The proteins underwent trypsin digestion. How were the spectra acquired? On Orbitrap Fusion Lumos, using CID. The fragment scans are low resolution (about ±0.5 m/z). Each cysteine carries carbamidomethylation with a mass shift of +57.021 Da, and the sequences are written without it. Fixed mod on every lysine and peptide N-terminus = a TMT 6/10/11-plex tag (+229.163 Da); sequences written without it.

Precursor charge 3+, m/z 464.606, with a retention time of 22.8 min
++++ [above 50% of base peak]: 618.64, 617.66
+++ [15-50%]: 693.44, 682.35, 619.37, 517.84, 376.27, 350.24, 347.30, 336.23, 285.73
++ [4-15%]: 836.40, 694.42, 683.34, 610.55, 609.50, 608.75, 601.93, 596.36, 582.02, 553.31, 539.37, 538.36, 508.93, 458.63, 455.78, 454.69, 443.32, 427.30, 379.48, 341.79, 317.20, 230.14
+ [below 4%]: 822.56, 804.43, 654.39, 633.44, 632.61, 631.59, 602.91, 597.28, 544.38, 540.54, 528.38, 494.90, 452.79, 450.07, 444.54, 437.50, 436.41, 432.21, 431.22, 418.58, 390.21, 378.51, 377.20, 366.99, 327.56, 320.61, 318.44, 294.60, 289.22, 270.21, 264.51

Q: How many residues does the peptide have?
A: 8 residues.

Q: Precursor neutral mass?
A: The expression (m/z − 1.00728) × 3 evaluates to 1390.796 Da.

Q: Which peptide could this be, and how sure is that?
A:
#1 SPREPGYK 99%

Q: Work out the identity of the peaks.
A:
376.27: y(1)
539.37: y(2)
270.21: y(2)++
596.36: y(3)
693.44: y(4)
347.30: y(4)++
822.56: y(5)
538.36: y(7)++
317.20: b(1)
285.73: b(3)++
350.24: b(4)++
427.30: b(6)++
508.93: b(7)++
553.31: b(3)-NH3
682.35: b(4)-NH3
289.22: a(1)
377.20: y(1) isotope
540.54: y(2) isotope
597.28: y(3) isotope
683.34: b(4)-NH3 isotope
694.42: y(4) isotope

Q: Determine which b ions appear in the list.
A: b1, b3, b4, b6 and b7.